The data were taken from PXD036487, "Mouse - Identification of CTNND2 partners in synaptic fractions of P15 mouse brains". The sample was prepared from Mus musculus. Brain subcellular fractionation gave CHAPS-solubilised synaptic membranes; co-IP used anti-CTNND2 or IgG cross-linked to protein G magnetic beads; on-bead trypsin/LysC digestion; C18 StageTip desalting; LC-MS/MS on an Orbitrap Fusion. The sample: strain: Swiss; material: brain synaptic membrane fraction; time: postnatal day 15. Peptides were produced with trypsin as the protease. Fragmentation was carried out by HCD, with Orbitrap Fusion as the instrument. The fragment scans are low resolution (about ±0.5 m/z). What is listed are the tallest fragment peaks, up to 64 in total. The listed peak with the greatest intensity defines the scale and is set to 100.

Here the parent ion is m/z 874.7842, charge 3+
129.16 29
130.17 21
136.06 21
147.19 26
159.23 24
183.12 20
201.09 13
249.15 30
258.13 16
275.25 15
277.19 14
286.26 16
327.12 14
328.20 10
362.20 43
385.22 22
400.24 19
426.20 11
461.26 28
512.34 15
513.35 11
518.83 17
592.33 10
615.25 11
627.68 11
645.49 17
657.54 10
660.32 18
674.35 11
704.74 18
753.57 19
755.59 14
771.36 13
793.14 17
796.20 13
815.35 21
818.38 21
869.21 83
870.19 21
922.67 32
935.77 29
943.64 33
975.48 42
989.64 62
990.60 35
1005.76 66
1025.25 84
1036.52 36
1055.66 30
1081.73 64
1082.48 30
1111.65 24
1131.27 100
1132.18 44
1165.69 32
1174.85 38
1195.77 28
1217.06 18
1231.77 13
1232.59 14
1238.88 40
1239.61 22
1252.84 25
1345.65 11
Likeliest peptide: RIDIMVTMGFARDEINDALVSQK
Probability: 0.99
Modifications: none
Chemical formula: C112H188N32O36S2
Share of listed intensity explained: 44%
Bonds covered: 9 of 22
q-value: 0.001
Protein: Serine/threonine-protein kinase MARK1 (Mark1, Q8VHJ5)
Organism: Mus musculus
Precursor neutral mass: 2621.331 Da
Order not shown by the fragments: R1-D3, I4-R12, D13-E14, I15-D17
Peak annotations: 129.16 a_1 or y_1-H2O, 147.19 y_1, 258.13 y_2-NH3, 275.25 y_2, 362.20 y_3, 385.22 b_3, 461.26 y_4, 645.49 y_6, 660.32 b_17+++, 818.38 b_14++, 869.21 precursor-H2O+++, 989.64 b_17++, 1025.25 b_18++, 1081.73 b_19++, 1131.27 b_20++, 1165.69 b_21-H2O++, 1174.85 b_21++, 1231.77 y_11, 1238.88 b_22++